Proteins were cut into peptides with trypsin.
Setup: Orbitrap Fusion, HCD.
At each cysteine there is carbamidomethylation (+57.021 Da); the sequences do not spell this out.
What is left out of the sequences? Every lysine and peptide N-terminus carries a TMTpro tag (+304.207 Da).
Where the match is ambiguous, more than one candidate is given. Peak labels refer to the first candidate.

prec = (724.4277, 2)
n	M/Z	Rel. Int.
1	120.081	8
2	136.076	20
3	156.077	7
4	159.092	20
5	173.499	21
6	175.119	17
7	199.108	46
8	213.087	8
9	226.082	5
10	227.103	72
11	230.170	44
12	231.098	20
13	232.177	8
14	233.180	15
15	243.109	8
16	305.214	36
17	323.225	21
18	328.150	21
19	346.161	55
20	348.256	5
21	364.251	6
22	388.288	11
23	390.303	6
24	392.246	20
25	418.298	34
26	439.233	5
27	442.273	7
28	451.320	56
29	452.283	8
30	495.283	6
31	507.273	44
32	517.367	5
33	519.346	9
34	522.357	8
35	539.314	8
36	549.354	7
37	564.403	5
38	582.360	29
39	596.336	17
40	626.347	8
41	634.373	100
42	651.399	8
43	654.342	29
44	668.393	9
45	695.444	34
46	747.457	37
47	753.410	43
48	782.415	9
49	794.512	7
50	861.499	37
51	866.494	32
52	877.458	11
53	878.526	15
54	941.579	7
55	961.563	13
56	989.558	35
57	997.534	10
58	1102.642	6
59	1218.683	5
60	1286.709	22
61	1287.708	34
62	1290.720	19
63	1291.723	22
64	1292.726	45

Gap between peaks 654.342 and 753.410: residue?
That is a gap of 99.068, so it matches valine (V) (residue mass 99.068).

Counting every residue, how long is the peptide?
7 residues in total.

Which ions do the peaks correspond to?
451.320 = y1 | 582.360 = y2 | 695.444 = y3 | 794.512 = y4 | 941.579 = y5 | 392.246 = b1 | 507.273 = b2 | 654.342 = b3 | 753.410 = b4 | 866.494 = b5 | 997.534 = b6 | 364.251 = a1 | 626.347 = a3 | 120.081 = imm. F | 305.214 = intact tag

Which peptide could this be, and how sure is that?
1. SDFVLMK 99%

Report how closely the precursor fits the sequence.
Calculated m/z: 724.4274; error: +0.5 ppm.

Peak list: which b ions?
b1, b2, b3, b4, b5 and b6.

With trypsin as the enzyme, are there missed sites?
No missed sites.